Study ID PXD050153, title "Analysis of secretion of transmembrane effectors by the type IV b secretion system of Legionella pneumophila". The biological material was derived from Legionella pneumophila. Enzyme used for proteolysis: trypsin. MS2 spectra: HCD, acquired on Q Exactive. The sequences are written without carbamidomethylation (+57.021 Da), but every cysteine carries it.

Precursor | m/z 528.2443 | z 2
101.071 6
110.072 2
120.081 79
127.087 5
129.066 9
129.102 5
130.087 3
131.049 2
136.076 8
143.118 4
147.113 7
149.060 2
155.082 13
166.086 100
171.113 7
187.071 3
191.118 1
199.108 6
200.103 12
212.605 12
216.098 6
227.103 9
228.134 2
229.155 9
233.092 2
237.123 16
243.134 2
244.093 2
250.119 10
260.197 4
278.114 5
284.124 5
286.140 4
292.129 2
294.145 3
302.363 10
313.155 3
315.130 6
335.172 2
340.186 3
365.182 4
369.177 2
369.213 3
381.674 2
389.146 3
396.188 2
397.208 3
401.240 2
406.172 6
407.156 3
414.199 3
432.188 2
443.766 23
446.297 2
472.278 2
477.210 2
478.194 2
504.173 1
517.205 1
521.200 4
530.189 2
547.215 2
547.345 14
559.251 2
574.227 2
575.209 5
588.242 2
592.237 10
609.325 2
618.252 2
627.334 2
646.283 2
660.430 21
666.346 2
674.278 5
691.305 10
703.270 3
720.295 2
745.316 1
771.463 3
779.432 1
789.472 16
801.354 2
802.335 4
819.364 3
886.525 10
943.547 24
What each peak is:
166.086 y(1)
237.123 y(2)
294.145 y(3)
365.182 y(4)
278.114 b(2)
406.172 b(3)
521.200 b(4)
592.237 b(5)
691.305 b(6)
819.364 b(8)
389.146 b(3)-17
504.173 b(4)-17
574.227 b(5)-18
575.209 b(5)-17
674.278 b(6)-17
745.316 b(7)-17
801.354 b(8)-18
802.335 b(8)-17
250.119 a(2)
129.066 internal AG
143.118 internal AV-28
171.113 internal AV
187.071 internal DA
200.103 internal AGA
216.098 internal QD-28
228.134 internal VAG
244.093 internal QD
286.140 internal DAV
292.129 internal YQ
315.130 internal QDA
407.156 internal YQD
414.199 internal QDAV
478.194 internal YQDA
101.071 immonium Q
120.081 immonium F
136.076 immonium Y
Call: NYQDAVAGAF (prob. 0.99)
Modified residues: none; Theoretical neutral mass: 1054.4720 Da; Error: +2.0 ppm; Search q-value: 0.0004; Specificity: one end was not made by the enzyme; Residues whose order the peaks leave open: N1-Y2